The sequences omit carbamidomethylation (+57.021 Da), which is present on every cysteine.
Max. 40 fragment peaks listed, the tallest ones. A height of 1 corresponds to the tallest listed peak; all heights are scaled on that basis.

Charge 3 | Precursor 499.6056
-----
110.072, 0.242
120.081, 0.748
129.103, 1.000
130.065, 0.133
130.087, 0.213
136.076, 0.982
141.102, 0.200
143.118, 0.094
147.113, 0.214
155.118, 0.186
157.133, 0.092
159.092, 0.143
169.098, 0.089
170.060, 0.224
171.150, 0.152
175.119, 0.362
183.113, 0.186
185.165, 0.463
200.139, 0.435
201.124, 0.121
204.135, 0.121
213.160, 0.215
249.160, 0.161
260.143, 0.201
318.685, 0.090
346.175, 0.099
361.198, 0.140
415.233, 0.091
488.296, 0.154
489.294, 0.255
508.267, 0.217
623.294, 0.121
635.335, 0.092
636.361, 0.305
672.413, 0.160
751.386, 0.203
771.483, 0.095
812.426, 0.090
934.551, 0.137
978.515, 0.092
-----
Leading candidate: NIKYNLDFWRK, 0.99
PTMs: none
Formula: C71H105N19O17
Error: +0.9 ppm
Backbone bonds with an ion: 6 of 10
Species: Homo sapiens
Observed mass: 1495.795 Da
Stretches of unproven order: N1-I2, K3-Y4, N5-L6, W9-R10
Marked peaks:
y1: 147.113
y3: 489.294
y4: 636.361
y4++: 318.685
y5: 751.386
y7: 978.515
y9++: 635.335
y1-H2O: 129.103
y1-NH3: 130.087
a2: 200.139
immonium F: 120.081
immonium Y: 136.076
immonium W: 159.092

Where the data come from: This sample is of Homo sapiens origin. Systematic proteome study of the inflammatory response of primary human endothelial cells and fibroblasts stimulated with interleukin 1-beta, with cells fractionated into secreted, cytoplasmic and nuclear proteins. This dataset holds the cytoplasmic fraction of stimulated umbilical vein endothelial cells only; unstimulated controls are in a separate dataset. Experimental condition: strain: HUVEC (primary human umbilical vein endothelial cells); material: endothelial cells; treatment: interleukin 1-beta; extract: cytoplasmic fraction; method: Q Exactive, data-dependent acquisition, label-free. Proteins were digested with trypsin. Fragmentation mode: HCD.